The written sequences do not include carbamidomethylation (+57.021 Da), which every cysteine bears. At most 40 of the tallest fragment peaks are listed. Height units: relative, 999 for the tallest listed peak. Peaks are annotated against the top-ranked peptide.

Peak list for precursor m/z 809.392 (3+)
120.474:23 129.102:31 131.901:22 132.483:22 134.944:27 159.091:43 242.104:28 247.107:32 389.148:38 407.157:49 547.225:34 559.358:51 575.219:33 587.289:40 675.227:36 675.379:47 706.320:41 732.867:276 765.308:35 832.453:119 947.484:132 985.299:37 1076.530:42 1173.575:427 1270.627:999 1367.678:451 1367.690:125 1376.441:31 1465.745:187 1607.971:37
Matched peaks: 559.358 [y5]; 832.453 [y8 +SAD]; 947.484 [y9 +D]; 1076.530 [y10 +E]; 1173.575 [y11 +P]; 587.289 [y11 2+]; 1270.627 [y12 +P]; 1367.678 [y13 +P]; 732.867 [y14 2+ +P]; 407.157 [b3 +EYN]; 706.320 [b5 +WL]; 389.148 [b3-H2O]; 575.219 [b4-H2O]; 159.091 [Imm-W]
Plausible peptides:
- EYNWLQQPPPPEDSADVTIAR [confident, 99%]
Modified residues: none
Elemental formula: C108H160N28O36
Theoretical neutral mass: 2425.1550 Da
Intensity explained: 78%
Backbone bonds with an ion: 10 of 20
Residues whose order the peaks leave open: E1-N3, W4-L5, S14-D16, V17-R21

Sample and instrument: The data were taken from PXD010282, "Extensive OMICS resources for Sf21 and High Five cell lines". The study covers Spodoptera frugiperda and Trichoplusia ni. The sample: strain: High Five; material: cells; extract: tryptic peptides, high pH reversed-phase prefractionated; method: MaxQuant Andromeda peak list, HCD FTMS. The peptides come from proteins digested with trypsin. Peaks come from MaxQuant's processed lists, in which most multiply charged fragments are given as 1+.